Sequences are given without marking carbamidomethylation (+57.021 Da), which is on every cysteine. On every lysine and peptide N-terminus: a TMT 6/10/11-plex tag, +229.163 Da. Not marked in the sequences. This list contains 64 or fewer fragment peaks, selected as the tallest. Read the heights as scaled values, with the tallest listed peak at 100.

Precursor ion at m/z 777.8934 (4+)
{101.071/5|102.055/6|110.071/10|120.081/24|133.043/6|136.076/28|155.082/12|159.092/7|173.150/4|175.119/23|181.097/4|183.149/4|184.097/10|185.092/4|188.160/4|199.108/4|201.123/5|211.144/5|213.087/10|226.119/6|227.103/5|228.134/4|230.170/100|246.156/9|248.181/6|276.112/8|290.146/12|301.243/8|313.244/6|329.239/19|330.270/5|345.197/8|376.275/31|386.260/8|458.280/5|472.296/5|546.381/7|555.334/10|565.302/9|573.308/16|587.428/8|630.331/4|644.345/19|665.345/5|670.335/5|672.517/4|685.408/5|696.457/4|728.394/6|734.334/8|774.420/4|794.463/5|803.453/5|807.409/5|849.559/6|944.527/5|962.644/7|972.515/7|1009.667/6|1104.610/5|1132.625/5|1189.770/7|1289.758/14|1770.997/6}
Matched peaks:
102.055,immonium E
120.081,immonium F
133.043,immonium C(cam)
136.076,immonium Y
175.119,y1
230.170,intact tag
290.146,y2
345.197,b1
458.280,b2
573.308,b3
644.345,b4
685.408,internal PTEK
728.394,y6
807.409,b5
972.515,y8
Proposed peptide: DIN[Deamidated]AYNCEEPTEKLPFPIIDDR (probable, 90%)
Elemental formula: C132[13C]8H216N30[15N]2O45S
Calculated mass: 3107.5527 Da
Mass error: -2.6 ppm
Share of listed intensity explained: 44%
Backbone bonds with an ion: 9 of 21
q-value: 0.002
Order not fixed by the main ion series: N6-L14, P15-F16, P17-D20

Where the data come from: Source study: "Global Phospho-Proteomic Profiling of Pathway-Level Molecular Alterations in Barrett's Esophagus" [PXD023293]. The biological material was derived from Homo sapiens. Conditions of this sample: material: esophageal biopsy; multiplexed: Barrett's esophagus, paired adjacent normal and non-Barrett's control biopsies. Digest: trypsin. The mass spectrometer was Q Exactive HF-X. Fragment peaks have been charge-reduced to 1+ wherever their charge could be determined.